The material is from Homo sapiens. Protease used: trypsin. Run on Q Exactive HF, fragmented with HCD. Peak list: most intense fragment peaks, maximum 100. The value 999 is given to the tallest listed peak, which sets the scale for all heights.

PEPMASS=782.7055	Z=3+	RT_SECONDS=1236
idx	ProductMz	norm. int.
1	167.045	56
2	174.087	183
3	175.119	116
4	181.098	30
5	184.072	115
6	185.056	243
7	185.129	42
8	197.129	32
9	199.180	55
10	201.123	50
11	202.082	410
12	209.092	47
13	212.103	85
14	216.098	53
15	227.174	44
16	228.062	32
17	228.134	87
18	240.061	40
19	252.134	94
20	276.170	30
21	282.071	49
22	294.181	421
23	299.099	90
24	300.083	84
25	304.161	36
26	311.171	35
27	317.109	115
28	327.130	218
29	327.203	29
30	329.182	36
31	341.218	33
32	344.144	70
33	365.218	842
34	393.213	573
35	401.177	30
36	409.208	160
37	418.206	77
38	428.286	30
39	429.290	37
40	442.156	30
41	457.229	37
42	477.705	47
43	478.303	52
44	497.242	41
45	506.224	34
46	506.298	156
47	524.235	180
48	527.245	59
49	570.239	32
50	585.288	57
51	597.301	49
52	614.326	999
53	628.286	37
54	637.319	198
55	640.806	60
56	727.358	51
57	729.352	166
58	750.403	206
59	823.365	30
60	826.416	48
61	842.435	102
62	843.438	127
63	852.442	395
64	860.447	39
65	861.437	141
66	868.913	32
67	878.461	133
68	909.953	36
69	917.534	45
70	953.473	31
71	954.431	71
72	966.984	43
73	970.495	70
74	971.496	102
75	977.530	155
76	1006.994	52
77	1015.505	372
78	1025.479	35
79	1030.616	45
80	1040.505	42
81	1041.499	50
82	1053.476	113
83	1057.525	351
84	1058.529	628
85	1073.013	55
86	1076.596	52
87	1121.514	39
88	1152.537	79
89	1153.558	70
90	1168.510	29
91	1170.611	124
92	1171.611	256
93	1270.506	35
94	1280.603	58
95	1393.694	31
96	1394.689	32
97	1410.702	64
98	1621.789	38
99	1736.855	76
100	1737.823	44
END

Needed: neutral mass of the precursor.
2345.095 Da, calculated as (m/z − 1.00728) × 3.

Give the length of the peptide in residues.
Residues: 20.

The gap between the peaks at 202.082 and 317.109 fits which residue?
Taking the difference yields 115.027, in agreement with aspartate (D), residue mass 115.027.

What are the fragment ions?
| m/z | ion |
|---|---|
| 294.181 | y2 +FK |
| 409.208 | y3 +D |
| 524.235 | y4 +D |
| 637.319 | y5 +L |
| 750.403 | y6 +L |
| 878.461 | y7 +Q |
| 977.530 | y8 +V |
| 1076.596 | y9 +V |
| 852.442 | y14(2+) |
| 909.953 | y15(2+) +D |
| 966.984 | y16(2+) +N |
| 1015.505 | y17(2+) +P |
| 1073.013 | y18(2+) +D |
| 202.082 | b2 +NS |
| 317.109 | b3 +D |
| 570.239 | b10(2+) |
| 1270.506 | b11 +M |
| 276.170 | y2-18 |
| 506.224 | y4-18 |
| 860.447 | y7-18 |
| 861.437 | y7-17 |
| 843.438 | y14-18(2+) |
| 1006.994 | y17-17(2+) |
| 184.072 | b2-18 |
| 185.056 | b2-17 |
| 299.099 | b3-18 |
| 300.083 | b3-17 |
| 174.087 | a2 |
| 327.130 | internal-DPN |
| 327.203 | internal-VVQ |
| 341.218 | internal-VQL |
| 344.144 | internal-LDD |
| 442.156 | internal-DPND |
| 457.229 | internal-LLDD |
| 628.286 | internal-PNREM |
| 727.358 | internal-PNREMV |

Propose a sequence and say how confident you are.
1) NSDPNDPNREMVVQLLDDFK - 0.99

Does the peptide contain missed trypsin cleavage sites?
1, after R9.

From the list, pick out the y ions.
y2, y3, y4, y5, y6, y7, y8, y9, y14, y15, y16, y17 and y18.